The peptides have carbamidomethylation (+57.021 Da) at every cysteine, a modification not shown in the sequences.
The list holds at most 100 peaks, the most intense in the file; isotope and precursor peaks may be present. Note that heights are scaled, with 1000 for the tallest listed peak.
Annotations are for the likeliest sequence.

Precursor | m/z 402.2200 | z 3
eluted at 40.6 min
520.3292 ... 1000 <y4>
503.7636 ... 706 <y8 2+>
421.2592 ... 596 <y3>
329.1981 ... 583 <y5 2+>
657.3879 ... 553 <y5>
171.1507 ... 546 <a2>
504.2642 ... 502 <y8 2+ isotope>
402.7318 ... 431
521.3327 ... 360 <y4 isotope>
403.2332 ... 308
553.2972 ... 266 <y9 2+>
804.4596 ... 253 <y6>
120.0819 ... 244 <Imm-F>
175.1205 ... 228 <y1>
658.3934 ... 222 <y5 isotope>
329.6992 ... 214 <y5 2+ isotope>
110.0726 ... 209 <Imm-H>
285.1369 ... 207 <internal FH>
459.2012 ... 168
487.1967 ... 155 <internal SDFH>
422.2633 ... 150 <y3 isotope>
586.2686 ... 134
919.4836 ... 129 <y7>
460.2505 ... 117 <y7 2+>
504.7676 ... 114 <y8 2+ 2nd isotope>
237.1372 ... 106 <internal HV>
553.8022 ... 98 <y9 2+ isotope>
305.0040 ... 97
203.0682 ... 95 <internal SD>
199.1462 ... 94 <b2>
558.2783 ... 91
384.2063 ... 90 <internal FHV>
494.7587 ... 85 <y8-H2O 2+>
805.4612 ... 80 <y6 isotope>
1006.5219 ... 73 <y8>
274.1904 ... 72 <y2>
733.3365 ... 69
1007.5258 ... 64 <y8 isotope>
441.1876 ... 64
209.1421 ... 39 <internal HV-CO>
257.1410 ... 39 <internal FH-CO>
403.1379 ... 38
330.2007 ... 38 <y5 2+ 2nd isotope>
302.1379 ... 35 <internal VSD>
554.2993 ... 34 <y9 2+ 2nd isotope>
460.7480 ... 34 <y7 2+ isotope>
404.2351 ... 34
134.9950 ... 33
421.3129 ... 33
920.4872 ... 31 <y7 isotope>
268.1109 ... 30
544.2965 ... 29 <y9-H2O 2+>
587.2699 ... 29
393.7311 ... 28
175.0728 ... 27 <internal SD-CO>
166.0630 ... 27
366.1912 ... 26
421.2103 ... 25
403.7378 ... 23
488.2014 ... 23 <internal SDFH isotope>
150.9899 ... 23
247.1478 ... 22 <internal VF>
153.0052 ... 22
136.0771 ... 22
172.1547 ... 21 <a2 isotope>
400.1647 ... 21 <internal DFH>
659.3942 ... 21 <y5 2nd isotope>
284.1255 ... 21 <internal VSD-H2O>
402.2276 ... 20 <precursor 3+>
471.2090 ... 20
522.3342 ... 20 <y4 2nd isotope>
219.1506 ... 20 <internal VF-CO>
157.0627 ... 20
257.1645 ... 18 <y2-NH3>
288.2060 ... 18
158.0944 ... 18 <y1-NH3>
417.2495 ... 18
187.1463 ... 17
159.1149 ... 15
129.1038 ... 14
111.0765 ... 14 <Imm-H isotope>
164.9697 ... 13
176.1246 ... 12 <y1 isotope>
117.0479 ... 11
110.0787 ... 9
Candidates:
#1 VVSDFHVFVR (confidence 90%)
Error: -1.6 ppm
Intensity explained: 82%
Residues whose order the peaks leave open: none

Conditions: The biological material was derived from Homo sapiens. The data were collected using HCD fragmentation.